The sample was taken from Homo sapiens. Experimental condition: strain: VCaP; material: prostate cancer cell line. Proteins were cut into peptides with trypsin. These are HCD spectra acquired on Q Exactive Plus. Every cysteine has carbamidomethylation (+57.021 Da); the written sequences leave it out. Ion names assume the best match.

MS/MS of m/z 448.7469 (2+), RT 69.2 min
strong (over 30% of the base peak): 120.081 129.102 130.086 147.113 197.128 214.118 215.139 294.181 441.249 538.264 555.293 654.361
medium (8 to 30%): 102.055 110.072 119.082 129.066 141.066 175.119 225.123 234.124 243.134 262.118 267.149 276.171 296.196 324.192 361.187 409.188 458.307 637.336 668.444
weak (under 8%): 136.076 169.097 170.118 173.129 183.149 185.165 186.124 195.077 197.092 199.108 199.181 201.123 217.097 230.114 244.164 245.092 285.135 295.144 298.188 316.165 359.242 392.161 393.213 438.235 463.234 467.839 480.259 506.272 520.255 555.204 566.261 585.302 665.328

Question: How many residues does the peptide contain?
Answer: Residues: 7.

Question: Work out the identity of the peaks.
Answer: 147.113 -> y1+, 294.181 -> y2+, 441.249 -> y3+, 555.293 -> y4+, 654.361 -> y5+, 243.134 -> b2+, 129.102 -> y1-H2O+, 130.086 -> y1-NH3+, 276.171 -> y2-H2O+, 538.264 -> y4-NH3+, 637.336 -> y5-NH3+, 225.123 -> b2-H2O+, 324.192 -> b3-H2O+, 438.235 -> b4-H2O+, 585.302 -> b5-H2O+, 102.055 -> a1+, 215.139 -> a2+, 186.124 -> int(VN-CO), 214.118 -> int(VN), 234.124 -> int(NF-CO), 262.118 -> int(NF), 267.149 -> int(FF-CO), 295.144 -> int(FF), 361.187 -> int(VNF), 409.188 -> int(NFF), 120.081 -> Imm-F

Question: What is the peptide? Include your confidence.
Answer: ELVNFFK (99%)